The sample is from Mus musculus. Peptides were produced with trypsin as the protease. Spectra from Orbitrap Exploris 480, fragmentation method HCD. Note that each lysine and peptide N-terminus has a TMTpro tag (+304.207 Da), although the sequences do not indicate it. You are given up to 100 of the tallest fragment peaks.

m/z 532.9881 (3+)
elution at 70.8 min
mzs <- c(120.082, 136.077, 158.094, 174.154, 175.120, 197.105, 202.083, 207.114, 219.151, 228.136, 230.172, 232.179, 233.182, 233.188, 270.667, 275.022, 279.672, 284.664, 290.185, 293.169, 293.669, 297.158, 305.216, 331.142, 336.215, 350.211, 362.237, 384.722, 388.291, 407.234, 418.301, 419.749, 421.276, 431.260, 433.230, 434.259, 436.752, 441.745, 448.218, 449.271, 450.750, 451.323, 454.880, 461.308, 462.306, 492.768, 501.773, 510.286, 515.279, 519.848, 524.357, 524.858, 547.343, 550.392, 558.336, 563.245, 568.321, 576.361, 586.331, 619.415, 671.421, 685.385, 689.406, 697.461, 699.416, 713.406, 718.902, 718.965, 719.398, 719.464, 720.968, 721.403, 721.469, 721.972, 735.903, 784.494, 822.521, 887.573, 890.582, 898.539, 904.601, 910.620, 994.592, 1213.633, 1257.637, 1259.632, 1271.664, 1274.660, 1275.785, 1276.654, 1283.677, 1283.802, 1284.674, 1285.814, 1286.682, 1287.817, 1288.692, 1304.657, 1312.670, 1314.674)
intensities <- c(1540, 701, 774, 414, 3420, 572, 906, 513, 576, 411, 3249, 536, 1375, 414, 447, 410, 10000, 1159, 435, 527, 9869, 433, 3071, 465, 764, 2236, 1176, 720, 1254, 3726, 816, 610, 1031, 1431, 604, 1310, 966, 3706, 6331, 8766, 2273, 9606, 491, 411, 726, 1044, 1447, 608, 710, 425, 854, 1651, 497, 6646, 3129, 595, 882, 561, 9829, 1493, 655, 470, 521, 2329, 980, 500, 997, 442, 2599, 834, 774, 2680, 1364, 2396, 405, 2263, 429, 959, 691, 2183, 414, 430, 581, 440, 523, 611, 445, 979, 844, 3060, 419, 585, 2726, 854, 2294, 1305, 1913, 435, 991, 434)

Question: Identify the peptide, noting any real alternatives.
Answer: GSHLNSFVK
Estimated probability: 0.99

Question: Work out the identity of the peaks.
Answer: 120.082 = imm. F, 202.083 = int. NS, 228.136 = int. LN, 284.664 = b3-H2O++, 293.669 = b3++, 305.216 = whole tag, 350.211 = b4++, 362.237 = b1, 407.234 = b5++, 421.276 = a2, 431.260 = b2-H2O, 441.745 = b6-H2O++, 449.271 = b2, 450.750 = b6++, 451.323 = y1, 515.279 = b7-H2O++, 550.392 = y2, 558.336 = a3, 568.321 = b3-H2O, 586.331 = b3, 671.421 = a4, 697.461 = y3, 699.416 = b4, 784.494 = y4, 898.539 = y5, 994.592 = y6-NH3

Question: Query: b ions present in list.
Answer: b1, b2, b3, b4, b5 and b6.

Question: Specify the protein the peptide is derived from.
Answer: Synaptotagmin-like protein 2 (Sytl2, Q99N50), residues 825 to 833.